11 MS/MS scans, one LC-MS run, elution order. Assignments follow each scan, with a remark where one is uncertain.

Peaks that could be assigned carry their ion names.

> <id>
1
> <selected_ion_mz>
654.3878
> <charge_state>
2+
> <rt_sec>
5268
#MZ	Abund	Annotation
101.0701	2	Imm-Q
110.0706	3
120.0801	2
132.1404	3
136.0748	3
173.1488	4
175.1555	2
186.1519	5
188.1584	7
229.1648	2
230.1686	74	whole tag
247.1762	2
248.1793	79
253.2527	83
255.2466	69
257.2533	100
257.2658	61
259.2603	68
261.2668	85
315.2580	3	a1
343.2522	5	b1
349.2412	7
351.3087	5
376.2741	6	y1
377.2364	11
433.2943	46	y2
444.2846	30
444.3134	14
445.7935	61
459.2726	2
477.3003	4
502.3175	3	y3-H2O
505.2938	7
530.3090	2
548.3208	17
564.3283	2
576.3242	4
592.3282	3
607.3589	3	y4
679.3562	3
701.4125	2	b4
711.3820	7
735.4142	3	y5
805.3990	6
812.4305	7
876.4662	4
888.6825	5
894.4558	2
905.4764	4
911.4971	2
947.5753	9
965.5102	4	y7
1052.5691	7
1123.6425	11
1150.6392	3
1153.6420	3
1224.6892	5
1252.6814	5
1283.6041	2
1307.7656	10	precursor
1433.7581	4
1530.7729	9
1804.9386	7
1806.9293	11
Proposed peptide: (+229.16)-LMVQSSGK(+229.16)
Assignment confidence: 0.90
Also possible: none
Share of listed intensity explained: 16% | Bonds covered: 5 of 7 | Protein match: Chromodomain-helicase-DNA-binding protein 7 (MGAL_10B074816, A0A8B6G6F0)

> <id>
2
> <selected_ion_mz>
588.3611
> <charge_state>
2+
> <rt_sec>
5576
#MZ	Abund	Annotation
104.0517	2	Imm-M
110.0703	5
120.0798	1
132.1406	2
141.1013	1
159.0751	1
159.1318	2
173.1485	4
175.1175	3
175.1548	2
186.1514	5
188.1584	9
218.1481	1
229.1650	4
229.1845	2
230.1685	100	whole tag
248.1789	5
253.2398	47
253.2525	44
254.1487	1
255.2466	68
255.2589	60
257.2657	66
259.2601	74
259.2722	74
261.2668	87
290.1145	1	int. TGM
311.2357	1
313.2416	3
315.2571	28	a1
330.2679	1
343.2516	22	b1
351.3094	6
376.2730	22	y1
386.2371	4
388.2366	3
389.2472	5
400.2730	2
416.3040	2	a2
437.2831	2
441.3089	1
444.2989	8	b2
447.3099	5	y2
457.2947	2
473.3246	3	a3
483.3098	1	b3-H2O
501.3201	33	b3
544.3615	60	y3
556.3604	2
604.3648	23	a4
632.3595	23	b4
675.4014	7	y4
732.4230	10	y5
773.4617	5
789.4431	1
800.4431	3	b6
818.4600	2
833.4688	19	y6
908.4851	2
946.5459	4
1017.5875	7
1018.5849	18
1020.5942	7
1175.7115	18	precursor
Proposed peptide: (+229.16)-ITGMPAK(+229.16)
Assignment confidence: 0.99
Also possible: none
Share of listed intensity explained: 38% | Bonds covered: 6 of 6 | Protein match: Molecular chaperone DnaK (MGAL_10B029984, A0A8B6FW92)

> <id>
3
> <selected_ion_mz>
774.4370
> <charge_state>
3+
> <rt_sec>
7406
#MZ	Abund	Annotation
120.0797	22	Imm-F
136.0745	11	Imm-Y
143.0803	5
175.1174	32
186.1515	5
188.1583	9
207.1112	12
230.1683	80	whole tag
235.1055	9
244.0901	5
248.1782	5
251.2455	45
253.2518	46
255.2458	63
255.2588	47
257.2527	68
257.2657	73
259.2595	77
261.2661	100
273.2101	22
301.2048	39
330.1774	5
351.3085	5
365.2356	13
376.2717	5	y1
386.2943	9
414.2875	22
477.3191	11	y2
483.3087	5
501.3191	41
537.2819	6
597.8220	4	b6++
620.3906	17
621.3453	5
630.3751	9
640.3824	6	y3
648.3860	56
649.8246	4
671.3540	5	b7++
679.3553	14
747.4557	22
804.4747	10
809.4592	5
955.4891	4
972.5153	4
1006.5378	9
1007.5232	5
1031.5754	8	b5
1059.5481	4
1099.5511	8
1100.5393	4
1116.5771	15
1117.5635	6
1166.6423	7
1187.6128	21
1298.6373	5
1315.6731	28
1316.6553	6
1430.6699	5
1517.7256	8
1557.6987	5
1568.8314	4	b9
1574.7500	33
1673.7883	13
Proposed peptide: (+229.16)-SNNK(+229.16)EYFLNIYTK(+229.16)
Assignment confidence: 0.90
Also possible: none
Share of listed intensity explained: 12% | Bonds covered: 7 of 12

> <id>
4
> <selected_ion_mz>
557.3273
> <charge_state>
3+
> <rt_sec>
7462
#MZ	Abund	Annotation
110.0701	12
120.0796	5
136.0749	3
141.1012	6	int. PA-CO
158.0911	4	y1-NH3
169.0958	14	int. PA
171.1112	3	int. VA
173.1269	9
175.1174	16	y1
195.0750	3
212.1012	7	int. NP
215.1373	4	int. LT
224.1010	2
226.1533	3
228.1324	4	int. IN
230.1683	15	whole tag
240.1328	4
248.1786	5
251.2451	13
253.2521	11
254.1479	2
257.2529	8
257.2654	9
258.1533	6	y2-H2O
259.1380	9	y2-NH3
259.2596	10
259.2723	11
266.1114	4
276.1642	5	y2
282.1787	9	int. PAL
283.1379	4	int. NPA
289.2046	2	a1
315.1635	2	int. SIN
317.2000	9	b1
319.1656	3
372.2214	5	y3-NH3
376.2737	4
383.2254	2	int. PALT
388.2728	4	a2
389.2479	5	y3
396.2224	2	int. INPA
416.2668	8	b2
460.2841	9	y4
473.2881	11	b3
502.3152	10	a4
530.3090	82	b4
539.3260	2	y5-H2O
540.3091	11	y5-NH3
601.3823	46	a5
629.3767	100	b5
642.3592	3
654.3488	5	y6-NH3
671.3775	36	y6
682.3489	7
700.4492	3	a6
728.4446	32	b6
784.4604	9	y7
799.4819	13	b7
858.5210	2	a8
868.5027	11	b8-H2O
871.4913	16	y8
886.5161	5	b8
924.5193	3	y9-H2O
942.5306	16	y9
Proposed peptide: (+229.16)-SVGGVVASINPALTR
Assignment confidence: 0.99
Also possible: none
Share of listed intensity explained: 82% | Bonds covered: 13 of 14

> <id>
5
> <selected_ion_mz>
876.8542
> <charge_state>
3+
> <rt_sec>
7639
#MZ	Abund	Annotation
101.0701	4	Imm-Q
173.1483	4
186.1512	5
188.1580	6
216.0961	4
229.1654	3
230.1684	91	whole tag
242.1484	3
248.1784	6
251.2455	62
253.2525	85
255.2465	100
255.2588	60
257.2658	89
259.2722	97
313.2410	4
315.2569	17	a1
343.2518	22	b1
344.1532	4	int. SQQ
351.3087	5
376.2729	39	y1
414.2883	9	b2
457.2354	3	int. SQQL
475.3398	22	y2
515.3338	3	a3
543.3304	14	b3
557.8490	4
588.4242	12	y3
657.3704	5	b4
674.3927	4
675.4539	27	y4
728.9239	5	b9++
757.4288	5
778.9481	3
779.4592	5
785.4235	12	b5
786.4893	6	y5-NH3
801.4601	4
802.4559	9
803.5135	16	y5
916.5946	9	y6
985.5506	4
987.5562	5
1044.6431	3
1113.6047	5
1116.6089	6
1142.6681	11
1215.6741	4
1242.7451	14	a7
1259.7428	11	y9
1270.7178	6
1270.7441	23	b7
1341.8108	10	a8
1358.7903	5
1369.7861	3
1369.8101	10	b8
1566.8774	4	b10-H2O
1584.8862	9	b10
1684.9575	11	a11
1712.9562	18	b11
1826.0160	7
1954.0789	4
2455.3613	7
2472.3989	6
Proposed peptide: (+229.16)-LAENQK(+229.16)QVSQQLQSLVK(+229.16)
Assignment confidence: 0.99
Also possible: none
Share of listed intensity explained: 40% | Bonds covered: 15 of 16 | Protein match: Vitellogenin (MGAL_10B083961, A0A8B6F3S5)

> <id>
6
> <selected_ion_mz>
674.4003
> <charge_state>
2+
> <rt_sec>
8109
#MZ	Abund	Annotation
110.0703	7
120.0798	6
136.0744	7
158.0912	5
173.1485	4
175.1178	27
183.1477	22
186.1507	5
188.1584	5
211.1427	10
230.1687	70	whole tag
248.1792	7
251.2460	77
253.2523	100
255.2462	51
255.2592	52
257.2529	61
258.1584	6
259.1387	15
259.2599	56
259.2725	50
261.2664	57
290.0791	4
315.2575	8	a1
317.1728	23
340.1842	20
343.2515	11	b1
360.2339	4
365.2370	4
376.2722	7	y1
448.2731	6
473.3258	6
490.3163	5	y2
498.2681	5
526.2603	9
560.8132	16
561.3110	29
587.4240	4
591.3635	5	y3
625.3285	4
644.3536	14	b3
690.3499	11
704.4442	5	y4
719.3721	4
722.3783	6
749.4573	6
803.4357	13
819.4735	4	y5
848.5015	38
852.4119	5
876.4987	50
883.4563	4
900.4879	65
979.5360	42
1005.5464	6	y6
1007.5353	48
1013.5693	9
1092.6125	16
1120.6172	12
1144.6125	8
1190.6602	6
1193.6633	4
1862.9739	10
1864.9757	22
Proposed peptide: (+229.16)-LWDLTNK(+229.16)
Assignment confidence: 0.90
Also possible: none
Share of listed intensity explained: 11% | Bonds covered: 6 of 6 | Protein match: Echinoderm microtubule-associated protein-like 6 (MGAL_10B049191, A0A8B6BJR3)
Apparently also in the isolation window: (+229.16)-K(+229.16)C(+57.02)EMIPIEWVTR (3+, m/z 674.04): y1 175.12, y4 561.31, y5 690.35, y6 803.44, b3 876.50, y7 900.49, b4 1007.54, y8 1013.57, b5 1120.62, y9 1144.61

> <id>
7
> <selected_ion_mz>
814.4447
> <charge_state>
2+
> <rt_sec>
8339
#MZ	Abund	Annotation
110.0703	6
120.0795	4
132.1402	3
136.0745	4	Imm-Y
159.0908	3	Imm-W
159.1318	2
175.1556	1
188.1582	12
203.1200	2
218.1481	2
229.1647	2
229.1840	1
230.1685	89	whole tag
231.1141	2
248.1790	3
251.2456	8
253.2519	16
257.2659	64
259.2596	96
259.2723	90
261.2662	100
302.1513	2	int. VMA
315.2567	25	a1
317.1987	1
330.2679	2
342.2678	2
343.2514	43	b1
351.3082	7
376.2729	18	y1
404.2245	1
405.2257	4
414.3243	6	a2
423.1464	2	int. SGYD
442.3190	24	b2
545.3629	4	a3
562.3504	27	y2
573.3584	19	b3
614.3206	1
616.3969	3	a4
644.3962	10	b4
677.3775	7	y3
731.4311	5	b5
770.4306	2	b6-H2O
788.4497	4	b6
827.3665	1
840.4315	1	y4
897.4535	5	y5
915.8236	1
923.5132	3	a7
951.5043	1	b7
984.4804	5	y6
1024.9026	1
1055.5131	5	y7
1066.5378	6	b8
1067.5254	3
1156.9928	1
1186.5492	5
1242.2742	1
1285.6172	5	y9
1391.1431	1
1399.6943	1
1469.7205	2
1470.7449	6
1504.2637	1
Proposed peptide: (+229.16)-LVMASGYDWK(+229.16)
Assignment confidence: 0.99
Also possible: none
Share of listed intensity explained: 42% | Bonds covered: 9 of 9 | Protein match: Arachidonate 5-lipoxygenase (MGAL_10B062342, A0A8B6CA31)

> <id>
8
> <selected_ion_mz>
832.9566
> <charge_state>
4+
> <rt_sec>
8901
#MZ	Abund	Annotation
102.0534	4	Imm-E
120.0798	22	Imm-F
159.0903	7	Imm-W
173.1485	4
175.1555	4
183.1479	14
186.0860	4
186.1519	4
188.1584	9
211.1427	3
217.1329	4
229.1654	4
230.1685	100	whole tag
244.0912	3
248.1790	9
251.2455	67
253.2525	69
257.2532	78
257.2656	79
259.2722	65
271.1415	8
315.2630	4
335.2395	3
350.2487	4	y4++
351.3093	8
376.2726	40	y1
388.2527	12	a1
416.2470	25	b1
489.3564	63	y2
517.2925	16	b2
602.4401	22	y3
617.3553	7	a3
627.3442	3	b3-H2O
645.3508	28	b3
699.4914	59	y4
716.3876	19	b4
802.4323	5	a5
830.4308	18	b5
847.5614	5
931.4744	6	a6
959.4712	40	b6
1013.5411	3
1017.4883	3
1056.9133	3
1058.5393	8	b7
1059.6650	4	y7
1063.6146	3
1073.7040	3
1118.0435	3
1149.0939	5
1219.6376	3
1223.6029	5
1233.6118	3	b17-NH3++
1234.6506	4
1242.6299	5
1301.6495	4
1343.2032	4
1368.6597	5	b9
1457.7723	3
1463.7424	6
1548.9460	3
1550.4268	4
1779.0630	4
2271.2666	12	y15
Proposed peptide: (+229.16)-WTQANEVFYGK(+229.16)DRDTVNFPILK(+229.16)
Assignment confidence: 0.99
Also possible: none
Share of listed intensity explained: 51% | Bonds covered: 13 of 21

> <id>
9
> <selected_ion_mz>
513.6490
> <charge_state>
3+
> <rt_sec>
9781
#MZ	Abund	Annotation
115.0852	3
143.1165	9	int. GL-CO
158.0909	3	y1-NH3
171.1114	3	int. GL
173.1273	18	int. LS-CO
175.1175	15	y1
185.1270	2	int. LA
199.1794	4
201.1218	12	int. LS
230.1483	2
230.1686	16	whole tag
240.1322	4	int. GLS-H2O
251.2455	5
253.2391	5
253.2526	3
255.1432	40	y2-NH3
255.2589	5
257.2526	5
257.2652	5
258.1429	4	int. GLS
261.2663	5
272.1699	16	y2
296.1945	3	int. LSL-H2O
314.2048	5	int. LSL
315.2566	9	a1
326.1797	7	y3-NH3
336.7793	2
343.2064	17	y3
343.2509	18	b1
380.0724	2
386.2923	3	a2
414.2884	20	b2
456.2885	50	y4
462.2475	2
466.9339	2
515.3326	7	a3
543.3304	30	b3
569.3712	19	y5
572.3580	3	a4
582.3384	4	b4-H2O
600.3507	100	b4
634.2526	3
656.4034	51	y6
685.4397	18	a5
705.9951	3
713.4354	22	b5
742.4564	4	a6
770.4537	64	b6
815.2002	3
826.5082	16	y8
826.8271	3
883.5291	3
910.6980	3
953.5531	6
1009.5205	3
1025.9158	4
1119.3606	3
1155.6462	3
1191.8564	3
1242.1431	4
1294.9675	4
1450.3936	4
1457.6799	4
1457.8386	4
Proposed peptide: (+229.16)-IAEGLGLSLLAPR
Assignment confidence: 0.99
Also possible: none
Share of listed intensity explained: 85% | Bonds covered: 12 of 12 | Protein match: Uncharacterized protein (MGAL_10B082197, A0A8B6H5M0)

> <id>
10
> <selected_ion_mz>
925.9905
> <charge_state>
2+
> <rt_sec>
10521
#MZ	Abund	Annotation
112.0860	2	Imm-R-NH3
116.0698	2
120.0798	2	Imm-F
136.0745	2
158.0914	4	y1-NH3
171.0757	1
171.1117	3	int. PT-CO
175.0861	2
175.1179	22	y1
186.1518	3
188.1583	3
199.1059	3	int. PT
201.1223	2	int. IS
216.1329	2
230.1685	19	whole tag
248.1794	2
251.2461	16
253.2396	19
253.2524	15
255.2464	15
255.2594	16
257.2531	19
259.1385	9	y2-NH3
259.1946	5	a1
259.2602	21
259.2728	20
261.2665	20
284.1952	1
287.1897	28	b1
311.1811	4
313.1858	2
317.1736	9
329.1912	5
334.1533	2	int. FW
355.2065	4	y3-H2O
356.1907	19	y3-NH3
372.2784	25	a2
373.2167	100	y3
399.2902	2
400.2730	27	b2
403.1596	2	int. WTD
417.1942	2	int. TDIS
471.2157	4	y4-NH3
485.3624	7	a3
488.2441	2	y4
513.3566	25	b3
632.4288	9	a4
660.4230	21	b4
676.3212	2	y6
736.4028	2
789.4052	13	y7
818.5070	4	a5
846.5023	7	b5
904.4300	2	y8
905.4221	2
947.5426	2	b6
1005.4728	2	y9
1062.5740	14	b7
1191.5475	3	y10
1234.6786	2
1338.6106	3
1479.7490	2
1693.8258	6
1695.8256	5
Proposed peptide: (+229.16)-GILFWTDISTDPTR
Assignment confidence: 0.99
Also possible: none
Share of listed intensity explained: 64% | Bonds covered: 11 of 13 | Protein match: Low-density lipoprotein receptor-related protein 4 (MGAL_10B001172, A0A8B6GDJ8)

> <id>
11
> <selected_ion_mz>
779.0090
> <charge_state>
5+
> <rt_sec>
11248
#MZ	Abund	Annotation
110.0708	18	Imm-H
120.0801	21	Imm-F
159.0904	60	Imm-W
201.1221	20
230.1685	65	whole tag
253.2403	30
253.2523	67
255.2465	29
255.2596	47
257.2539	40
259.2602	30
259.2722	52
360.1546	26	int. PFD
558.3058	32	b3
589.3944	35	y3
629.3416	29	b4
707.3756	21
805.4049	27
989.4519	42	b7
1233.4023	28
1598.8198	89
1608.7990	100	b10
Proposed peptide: (+229.16)-NVDANMDK(+229.16)FDIPFDVIWLDIEHTDGK(+229.16)R
Assignment confidence: 0.60
Also possible: none

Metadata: Organism(s): Mytilus galloprovincialis. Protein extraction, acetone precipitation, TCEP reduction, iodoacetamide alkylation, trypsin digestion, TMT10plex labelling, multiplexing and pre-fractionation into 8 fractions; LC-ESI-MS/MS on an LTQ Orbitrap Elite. Conditions of this sample: material: oocytes; multiplexed conditions: seawater control, DMSO 1.5 M, ethylene glycol 1.5 M, each cryoprotectant with flash freezing or monitored slow freezing; fraction: 7. Cleavage enzyme: trypsin. Note that the instrument was LTQ Orbitrap Elite.